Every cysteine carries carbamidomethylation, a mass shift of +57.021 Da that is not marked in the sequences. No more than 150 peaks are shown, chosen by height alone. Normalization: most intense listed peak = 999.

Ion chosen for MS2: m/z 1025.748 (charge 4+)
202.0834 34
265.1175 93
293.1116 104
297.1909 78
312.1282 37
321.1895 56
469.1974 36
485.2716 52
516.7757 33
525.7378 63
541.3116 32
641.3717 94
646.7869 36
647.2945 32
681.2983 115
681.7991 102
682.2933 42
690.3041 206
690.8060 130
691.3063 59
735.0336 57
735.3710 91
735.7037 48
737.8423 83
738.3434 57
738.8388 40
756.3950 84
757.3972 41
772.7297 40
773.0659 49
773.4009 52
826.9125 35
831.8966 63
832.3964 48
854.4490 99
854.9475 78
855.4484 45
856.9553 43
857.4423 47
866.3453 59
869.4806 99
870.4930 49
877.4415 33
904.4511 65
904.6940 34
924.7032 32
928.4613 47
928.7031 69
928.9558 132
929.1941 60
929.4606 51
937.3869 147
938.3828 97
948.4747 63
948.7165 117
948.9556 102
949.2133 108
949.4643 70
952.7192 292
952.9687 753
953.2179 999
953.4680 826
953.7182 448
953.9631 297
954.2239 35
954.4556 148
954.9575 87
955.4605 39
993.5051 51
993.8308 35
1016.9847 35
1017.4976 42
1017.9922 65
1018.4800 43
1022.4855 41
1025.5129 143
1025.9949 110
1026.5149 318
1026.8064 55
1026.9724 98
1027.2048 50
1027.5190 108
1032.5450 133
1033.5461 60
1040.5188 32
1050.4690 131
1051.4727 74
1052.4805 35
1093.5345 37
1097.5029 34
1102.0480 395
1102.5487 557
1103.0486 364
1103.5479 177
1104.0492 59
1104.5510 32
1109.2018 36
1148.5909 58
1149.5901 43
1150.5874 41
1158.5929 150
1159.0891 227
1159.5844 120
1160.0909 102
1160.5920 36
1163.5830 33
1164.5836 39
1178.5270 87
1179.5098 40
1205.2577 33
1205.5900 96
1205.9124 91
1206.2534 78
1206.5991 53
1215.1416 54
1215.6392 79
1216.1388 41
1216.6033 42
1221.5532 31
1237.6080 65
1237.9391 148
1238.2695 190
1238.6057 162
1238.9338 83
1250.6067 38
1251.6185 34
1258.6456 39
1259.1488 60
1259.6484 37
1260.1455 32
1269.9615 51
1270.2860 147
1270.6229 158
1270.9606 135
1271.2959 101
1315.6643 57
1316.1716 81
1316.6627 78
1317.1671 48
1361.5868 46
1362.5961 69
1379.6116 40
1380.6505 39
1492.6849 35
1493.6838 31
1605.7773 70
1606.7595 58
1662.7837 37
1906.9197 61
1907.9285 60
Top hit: YEPPPSNDEEALQNSILPAKPFPNSNSMYIDRPPSGK
How sure: 99%
Bonds covered: 18 of 36
Protein: Lymphocyte cytosolic protein 2 (LCP2, Q13094)
Residues: 145-181
Taxon: Homo sapiens
Observed mass: 4098.963 Da
Residues whose order the peaks leave open: Y1-E2, P5-Q13, P18-A19, P21-F22, P23-N26, P33-K37
Fragment matches: 265.1175 = a2; 293.1116 = b2; 297.1909 = internal-PAK; 321.1895 = y6^2+; 485.2716 = y5; 516.7757 = y9^2+; 541.3116 = internal-PAKPF; 641.3717 = y6; 735.0336 = y20^3+; 735.3710 = y20^3+ M+1; 735.7037 = y20^3+ M+2; 756.3950 = y7; 757.3972 = y7 M+1; 772.7297 = y21^3+; 773.0659 = y21^3+ M+1; 773.4009 = y21^3+ M+2; 831.8966 = y15^2+; 832.3964 = y15^2+ M+1; 869.4806 = y8; 877.4415 = y24^3+; 928.4613 = y34^4+; 952.7192 = y35^4+; 952.9687 = y35^4+ M+1; 953.2179 = y35^4+ M+2; 953.4680 = y35^4+ M+3; 1017.9922 = y18^2+; 1032.5450 = y9; 1033.5461 = y9 M+1; 1093.5345 = y20-17^2+; 1102.0480 = y20^2+; 1102.5487 = y20^2+ M+1; 1103.0486 = y20^2+ M+2; 1103.5479 = y20^2+ M+3; 1158.5929 = y21^2+; 1159.0891 = y21^2+ M+1; 1159.5844 = y21^2+ M+2; 1160.0909 = y21^2+ M+3; 1163.5830 = y10; 1164.5836 = y10 M+1; 1205.2577 = y33^3+; 1205.5900 = y33^3+ M+1; 1215.1416 = y22^2+; 1215.6392 = y22^2+ M+1; 1216.1388 = y22^2+ M+2; 1237.6080 = y34^3+; 1237.9391 = y34^3+ M+1; 1238.2695 = y34^3+ M+2; 1238.6057 = y34^3+ M+3; 1250.6067 = y11; 1251.6185 = y11 M+1; 1258.6456 = y23^2+; 1259.1488 = y23^2+ M+1; 1259.6484 = y23^2+ M+2; 1260.1455 = y23^2+ M+3; 1269.9615 = y35^3+; 1270.2860 = y35^3+ M+1; 1270.6229 = y35^3+ M+2; 1270.9606 = y35^3+ M+3; 1315.6643 = y24^2+; 1316.1716 = y24^2+ M+1; 1316.6627 = y24^2+ M+2; 1317.1671 = y24^2+ M+3; 1662.7837 = y15; 1906.9197 = y17; 1907.9285 = y17 M+1

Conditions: The analysed material came from Homo sapiens. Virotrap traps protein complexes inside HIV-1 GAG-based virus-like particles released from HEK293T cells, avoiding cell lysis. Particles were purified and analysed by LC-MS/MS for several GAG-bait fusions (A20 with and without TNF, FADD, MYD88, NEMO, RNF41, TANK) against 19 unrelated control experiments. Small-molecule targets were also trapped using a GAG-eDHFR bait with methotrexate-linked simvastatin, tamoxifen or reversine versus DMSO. Conditions of this sample: strain: HEK293T; material: virus-like particles; genotype: GAG-unrelated bait (control). Spectra were acquired by HCD fragmentation.